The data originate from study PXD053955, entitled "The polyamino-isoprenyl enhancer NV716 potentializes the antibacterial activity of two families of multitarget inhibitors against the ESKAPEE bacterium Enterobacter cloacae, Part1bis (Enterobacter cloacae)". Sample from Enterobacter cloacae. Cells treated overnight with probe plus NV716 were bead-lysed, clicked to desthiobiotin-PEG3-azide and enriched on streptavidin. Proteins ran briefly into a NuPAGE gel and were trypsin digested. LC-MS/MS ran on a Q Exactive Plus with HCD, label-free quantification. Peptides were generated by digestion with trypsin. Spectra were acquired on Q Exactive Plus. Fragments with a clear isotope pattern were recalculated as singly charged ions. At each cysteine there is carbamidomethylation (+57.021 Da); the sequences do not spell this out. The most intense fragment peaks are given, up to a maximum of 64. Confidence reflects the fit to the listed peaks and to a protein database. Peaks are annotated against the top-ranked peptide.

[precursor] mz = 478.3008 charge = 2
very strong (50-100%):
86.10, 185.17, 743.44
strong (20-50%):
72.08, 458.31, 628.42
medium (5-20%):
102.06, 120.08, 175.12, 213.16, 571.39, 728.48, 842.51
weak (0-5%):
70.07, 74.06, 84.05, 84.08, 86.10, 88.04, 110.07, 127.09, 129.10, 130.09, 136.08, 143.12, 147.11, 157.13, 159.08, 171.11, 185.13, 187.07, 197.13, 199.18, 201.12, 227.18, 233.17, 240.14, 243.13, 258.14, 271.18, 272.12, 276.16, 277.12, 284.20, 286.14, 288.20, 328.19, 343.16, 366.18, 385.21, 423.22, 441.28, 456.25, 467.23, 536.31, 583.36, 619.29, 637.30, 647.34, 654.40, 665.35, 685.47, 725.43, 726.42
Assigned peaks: 175.12 is y1 +R | 288.20 is y2 +L | 458.31 is y4 +GI | 571.39 is y5 +I | 628.42 is y6 +G | 743.44 is y7 +D | 842.51 is y8 +V | 213.16 is b2 +LV | 328.19 is b3 +D | 385.21 is b4 +G | 271.18 is y2-17 | 441.28 is y4-17 | 725.43 is y7-18 | 726.42 is y7-17 | 185.17 is a2 | 143.12 is int GI-28 | 171.11 is int GI | 199.18 is int IL-28 | 227.18 is int IL | 272.12 is int VDG | 284.20 is int IGI | 286.14 is int DGI | 343.16 is int DGIG | 72.08 is immonium V | 86.10 is immonium L/I | 88.04 is immonium D
Call: LVDGIGILR
Match probability: 0.99
Modified residues: none
Theoretical neutral mass: 954.5862 Da
Precursor mass error: +0.9 ppm
Intensity explained: 80%
Precursor neutral mass: 954.587 Da
Residues the ladder does not order: G6-I7